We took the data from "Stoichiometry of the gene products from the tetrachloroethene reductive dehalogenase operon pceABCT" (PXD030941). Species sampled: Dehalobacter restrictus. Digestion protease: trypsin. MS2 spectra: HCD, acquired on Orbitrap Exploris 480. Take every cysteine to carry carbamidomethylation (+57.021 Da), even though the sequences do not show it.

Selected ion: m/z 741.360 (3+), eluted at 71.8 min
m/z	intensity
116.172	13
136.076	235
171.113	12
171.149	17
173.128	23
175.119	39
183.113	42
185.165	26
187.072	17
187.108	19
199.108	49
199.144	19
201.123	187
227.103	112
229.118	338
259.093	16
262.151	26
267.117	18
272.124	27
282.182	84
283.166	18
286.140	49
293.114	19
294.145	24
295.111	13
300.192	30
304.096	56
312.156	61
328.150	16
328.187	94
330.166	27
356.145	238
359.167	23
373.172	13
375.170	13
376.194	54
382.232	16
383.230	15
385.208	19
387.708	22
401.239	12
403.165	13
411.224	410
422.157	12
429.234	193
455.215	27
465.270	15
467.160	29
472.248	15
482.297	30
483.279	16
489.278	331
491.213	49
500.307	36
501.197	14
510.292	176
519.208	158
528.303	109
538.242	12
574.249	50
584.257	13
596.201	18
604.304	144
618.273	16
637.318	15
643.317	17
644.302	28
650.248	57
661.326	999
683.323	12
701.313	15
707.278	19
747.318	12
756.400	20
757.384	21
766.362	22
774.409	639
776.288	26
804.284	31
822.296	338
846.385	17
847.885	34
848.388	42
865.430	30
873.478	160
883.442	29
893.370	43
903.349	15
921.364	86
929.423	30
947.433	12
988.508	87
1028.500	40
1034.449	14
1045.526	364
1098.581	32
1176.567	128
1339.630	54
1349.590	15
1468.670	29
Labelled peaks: y6 = 661.326; y7 = 774.409; b4-H2O = 411.224; y10 = 1045.526; b2 = 229.118; y4 = 489.278; PEE internal = 356.145; imm(Y) = 136.076; b4 = 429.234; a2 = 201.123; b5-H2O = 510.292; y8 = 873.478; PEEY internal = 519.208; y5 = 604.304; y11 = 1176.567; PE internal = 227.103; b5 = 528.303; b3 = 328.187; y9 = 988.508; EVT-H2O internal = 312.156; PEEYM internal = 650.248; MGD internal = 304.096; y12 = 1339.630; y3 = 376.194; PE-CO internal = 199.108; IGD internal = 286.140; y15^2 M+1 = 848.388; b9-H2O = 1028.500; y1 = 175.119; a5 = 500.307; y15^2 = 847.885; b8-H2O = 865.430; a3 = 300.192; YMGD internal = 467.160; y13 = 1468.670; b8 = 883.442; y6-NH3 = 644.302; VPEE internal = 455.215; GDV internal = 272.124; EVT internal = 330.166; y2 = 262.151; y5-NH3^2 = 294.145; y3-NH3 = 359.167; y7^2 = 387.708; y7-NH3 = 757.384; y7-H2O = 756.400; EY internal = 293.114; GDVI internal = 385.208; YM-CO internal = 267.117; y6-H2O = 643.317; EE internal = 259.093; b12 = 1349.590; y4-NH3 = 472.248; YM internal = 295.111; MGDV internal = 403.165; EEY internal = 422.157; IG internal = 171.113; a4 = 401.239
Call: VEVTVPEEYMGDVIGDLNSR (confident, 99%)
Modifications: none | Calculated monoisotopic mass: 2221.0573 Da | Share of listed intensity explained: 83% | Bond coverage: 17 of 19 | Species: Dehalobacter restrictus | Observed mass: 2221.058 Da | Order not fixed by the main ion series: V1-E2, P6-E7